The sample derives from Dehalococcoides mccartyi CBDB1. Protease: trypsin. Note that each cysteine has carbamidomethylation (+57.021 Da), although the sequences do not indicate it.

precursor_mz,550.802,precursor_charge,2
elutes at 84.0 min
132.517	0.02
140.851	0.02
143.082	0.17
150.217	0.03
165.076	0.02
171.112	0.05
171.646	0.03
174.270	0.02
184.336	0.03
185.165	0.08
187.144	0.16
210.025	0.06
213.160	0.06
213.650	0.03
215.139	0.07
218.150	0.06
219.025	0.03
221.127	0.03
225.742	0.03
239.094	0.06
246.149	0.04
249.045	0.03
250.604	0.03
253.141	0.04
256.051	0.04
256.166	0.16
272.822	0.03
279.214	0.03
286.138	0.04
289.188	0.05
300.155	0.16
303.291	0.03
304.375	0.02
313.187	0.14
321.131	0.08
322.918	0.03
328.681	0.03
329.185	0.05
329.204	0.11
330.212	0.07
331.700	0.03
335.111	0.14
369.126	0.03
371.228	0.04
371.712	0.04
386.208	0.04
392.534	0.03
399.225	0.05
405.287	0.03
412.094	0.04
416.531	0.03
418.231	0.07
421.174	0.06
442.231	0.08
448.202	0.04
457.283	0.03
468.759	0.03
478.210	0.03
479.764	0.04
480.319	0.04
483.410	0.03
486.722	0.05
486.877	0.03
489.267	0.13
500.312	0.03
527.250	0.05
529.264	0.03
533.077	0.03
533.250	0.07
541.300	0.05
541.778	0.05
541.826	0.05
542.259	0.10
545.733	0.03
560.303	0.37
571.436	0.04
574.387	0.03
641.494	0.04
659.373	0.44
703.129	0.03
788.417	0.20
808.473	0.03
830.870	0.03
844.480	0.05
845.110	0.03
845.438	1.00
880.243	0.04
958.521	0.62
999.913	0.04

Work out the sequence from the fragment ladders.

A precursor at m/z 550.802 with charge 2+ means a neutral mass of 1099.589 Da.

Beginning at water plus a proton (19.018), read the y ions from the C-terminus:
y2 218.150: +199.132 = a mass that would fit A + K
y3 289.188: +71.038 = A
y4 418.231: +129.043 = E
y5 489.267: +71.036 = A
y6 560.303: +71.036 = A
y7 659.373: +99.070 = V
y8 788.417: +129.044 = E
y9 845.438: +57.021 = G
y10 958.521: +113.083 = L/I
Subtract the last y ion from the whole peptide (MH+): 142.08 = tentatively A + A

The b-ion series, read from the N-terminus, with a start of 1.007 (one proton):
b ion 143.082: +142.075 = tentatively A + A
b ion 256.166: +113.084 = L/I
b ion 313.187: +57.021 = G
b ion 442.231: +129.044 = E
b ion 541.300: +99.069 = V

These singly charged ions give only part of the sequence: [gap 142.075]LGEVAAEA[gap 199.132]. L = Leu or Ile.

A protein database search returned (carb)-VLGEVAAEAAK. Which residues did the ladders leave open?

- (carb)-V: calculated 142.074, observed 142.075
- AK: calculated 199.132, observed 199.132
The whole peptide comes to 1099.587 Da, against 1099.589 measured.

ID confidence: 0.85
Identified fragments:
143.082 b1
171.112 int(LG)
218.150 y2
256.166 b2
286.138 int(GEV)
289.188 y3
300.155 int(LGE)
313.187 b3
399.225 int(LGEV)
418.231 y4
442.231 b4
479.764 y10^2+
489.267 y5
541.300 b5
560.303 y6
659.373 y7
788.417 y8
845.438 y9
958.521 y10